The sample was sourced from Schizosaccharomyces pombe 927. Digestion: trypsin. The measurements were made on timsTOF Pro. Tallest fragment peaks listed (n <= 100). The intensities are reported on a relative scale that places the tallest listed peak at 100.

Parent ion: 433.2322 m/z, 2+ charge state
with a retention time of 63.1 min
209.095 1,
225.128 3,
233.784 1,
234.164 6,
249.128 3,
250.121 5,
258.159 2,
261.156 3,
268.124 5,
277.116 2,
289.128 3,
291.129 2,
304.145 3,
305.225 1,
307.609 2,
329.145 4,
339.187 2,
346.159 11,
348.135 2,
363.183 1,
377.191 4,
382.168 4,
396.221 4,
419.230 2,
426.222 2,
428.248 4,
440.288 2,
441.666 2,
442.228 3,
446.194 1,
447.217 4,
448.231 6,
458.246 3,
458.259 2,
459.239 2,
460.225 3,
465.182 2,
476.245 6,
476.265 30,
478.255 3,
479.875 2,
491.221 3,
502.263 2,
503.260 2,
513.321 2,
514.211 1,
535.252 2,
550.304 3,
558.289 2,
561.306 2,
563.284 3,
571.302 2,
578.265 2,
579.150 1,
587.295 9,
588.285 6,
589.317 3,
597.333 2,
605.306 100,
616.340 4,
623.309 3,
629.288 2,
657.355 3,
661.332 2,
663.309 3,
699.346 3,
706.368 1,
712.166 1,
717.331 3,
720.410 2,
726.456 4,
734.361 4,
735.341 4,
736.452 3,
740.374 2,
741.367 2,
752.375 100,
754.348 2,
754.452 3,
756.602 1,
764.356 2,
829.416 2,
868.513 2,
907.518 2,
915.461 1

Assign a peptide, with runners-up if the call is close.
#1 IFELGMR [fairly high]

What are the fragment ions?
mz,ion
261.156,b2
277.116,internal FE
363.183,y3
459.239,y4-NH3
476.265,y4
587.295,y5-H2O
588.285,y5-NH3
605.306,y5
734.361,y6-H2O
735.341,y6-NH3
752.375,y6

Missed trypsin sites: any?
None were missed.

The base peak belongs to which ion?
Ion: y5. m/z: 605.306. Corresponds to the last 5 residues (ELGMR), charge 1+.